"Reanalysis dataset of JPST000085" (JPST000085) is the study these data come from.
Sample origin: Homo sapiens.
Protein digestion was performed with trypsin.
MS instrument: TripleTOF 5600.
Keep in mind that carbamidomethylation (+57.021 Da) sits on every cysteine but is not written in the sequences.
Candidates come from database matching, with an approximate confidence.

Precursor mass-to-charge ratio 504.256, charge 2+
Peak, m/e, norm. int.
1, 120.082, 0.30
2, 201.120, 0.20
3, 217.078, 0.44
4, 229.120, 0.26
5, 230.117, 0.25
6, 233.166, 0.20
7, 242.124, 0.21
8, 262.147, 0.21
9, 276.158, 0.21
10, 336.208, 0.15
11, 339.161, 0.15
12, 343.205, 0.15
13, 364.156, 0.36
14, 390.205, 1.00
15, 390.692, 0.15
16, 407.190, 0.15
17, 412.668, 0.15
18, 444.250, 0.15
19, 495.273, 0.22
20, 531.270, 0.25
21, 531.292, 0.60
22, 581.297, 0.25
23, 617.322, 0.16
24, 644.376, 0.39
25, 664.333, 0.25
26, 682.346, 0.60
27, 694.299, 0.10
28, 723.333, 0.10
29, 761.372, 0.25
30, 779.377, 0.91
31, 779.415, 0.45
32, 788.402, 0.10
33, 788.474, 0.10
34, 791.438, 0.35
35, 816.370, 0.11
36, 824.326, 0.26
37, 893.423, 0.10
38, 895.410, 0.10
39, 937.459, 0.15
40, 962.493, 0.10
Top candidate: SEFLSTAPR
Match confidence: 0.99
PTMs: none | Elemental formula: C44H70N12O15 | Calculated monoisotopic mass: 1006.5084 Da | Backbone bonds with an ion: 5 of 8 | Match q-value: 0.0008 | Taxon: Homo sapiens | Observed mass: 1006.497 Da
Fragment matches:
  531.292 y5
  217.078 b2
  644.376 y6
  364.156 b3
  791.438 y7
  120.082 immonium F
  343.205 y3
  444.250 y4